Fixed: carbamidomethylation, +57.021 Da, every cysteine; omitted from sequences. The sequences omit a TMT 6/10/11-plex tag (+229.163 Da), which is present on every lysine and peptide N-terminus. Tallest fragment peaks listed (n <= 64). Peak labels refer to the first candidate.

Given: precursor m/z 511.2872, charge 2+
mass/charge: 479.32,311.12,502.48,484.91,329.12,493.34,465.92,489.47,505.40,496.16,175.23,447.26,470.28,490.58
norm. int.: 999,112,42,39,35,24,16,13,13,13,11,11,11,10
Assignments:
prec-H2O(2+): 502.48
Top hit: QAAM[Oxidation]TVR
Reliability: 60%
Not ruled out: none found

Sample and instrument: The study's record names Homo sapiens and Mus musculus. Proteins were proteolysed with trypsin. The fragments were produced by CID. Low-resolution MS/MS; allow 0.5 m/z on fragment masses.